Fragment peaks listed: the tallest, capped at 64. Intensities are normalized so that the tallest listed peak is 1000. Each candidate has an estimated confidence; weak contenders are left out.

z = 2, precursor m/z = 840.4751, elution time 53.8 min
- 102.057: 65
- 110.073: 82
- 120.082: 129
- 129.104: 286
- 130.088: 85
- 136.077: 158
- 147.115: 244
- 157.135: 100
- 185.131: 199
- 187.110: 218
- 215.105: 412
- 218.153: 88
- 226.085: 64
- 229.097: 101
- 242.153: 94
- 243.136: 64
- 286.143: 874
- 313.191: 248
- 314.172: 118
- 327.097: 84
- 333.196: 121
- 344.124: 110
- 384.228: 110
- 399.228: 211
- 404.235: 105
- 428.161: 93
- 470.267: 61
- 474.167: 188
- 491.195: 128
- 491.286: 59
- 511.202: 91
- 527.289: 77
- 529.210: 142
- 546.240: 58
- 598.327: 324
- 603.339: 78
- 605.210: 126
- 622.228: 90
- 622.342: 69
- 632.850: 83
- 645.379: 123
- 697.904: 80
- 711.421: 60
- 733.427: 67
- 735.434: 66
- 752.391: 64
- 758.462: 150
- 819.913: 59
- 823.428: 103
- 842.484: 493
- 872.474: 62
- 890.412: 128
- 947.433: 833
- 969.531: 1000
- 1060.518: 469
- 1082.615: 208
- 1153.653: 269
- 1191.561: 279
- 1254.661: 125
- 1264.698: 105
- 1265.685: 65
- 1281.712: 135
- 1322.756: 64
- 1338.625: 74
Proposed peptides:
  DVALQALPHLMTTAAK (very strong)
Precursor error: +16.7 ppm
Bond coverage: 10 of 15
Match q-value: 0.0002
Precursor neutral mass: 1678.936 Da
Residues the ladder does not order: D1-V2, H9-M11, T12-A14
What each peak is: 110.073 immonium H | 129.104 y(1)-H2O | 130.088 y(1)-NH3 | 147.115 y(1) | 157.135 internal AL-CO | 185.131 internal AL | 187.110 a(2) | 215.105 b(2) | 218.153 y(2) | 242.153 internal LQ | 286.143 b(3) | 313.191 internal ALQ | 384.228 internal ALQA | 399.228 b(4) | 491.286 y(5) | 527.289 b(5) | 598.327 b(6) | 632.850 y(12)-NH3++ | 697.904 y(13)++ | 733.427 y(14)++ | 872.474 y(8) | 969.531 y(9) | 1082.615 y(10) | 1153.653 y(11) | 1264.698 y(12)-NH3 | 1281.712 y(12)

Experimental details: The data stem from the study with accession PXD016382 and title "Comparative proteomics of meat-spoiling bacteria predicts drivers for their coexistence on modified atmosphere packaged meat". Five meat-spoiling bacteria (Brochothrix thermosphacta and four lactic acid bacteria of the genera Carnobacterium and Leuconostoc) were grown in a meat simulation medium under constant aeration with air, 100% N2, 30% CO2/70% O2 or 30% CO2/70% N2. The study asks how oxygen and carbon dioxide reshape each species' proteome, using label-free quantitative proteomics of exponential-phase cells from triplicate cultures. Conditions of this sample: material: bacterial cells; medium: meat simulation medium; time: exponential growth phase. Cleaved with trypsin. The measurements used Q Exactive HF-X as the mass spectrometer and HCD for fragmentation.